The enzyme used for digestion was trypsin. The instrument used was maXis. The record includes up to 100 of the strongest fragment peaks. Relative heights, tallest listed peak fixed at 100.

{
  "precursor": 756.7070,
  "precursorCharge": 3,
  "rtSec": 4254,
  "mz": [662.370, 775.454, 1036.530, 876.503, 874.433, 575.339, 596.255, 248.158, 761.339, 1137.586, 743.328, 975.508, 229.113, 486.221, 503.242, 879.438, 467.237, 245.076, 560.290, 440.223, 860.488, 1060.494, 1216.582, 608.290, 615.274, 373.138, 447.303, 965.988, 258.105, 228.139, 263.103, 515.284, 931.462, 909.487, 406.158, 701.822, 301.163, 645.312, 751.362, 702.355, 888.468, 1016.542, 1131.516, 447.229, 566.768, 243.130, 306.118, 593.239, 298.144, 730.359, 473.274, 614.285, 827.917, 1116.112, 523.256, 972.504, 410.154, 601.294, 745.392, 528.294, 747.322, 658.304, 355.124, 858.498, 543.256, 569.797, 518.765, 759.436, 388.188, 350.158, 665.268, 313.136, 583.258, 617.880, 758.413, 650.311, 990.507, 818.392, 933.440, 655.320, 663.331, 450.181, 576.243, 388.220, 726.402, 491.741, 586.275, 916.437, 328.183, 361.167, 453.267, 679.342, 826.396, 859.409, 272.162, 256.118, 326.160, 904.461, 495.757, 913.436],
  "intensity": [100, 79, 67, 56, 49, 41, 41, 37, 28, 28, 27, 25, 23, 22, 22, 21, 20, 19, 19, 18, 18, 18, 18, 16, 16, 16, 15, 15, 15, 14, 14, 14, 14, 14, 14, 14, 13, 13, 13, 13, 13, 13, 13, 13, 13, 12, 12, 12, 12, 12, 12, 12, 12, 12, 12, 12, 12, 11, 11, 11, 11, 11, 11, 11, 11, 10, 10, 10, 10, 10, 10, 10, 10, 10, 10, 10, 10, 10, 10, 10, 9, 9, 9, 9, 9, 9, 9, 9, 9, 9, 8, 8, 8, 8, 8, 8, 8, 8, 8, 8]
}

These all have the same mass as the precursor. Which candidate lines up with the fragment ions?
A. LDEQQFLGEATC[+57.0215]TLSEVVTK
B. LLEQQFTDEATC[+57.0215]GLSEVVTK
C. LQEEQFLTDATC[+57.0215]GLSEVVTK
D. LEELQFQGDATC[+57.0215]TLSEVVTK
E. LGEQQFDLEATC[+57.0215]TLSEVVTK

Selected: A, LDEQQFLGEATC[+57.0215]TLSEVVTK.

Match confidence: 0.99
Marked peaks: 248.16: y2, 486.22: b4, 518.77: y9²⁺, 560.29: y10-H2O²⁺, 575.34: y5, 614.29: b5, 662.37: y6, 743.33: b6-H2O, 745.39: y14-H2O²⁺, 761.34: b6, 775.45: y7, 827.92: y15²⁺, 858.50: y8-H2O, 874.43: b7, 876.50: y8, 913.44: b8-H2O, 931.46: b8, 1036.53: y9, 1060.49: b9, 1131.52: b10, 1137.59: y10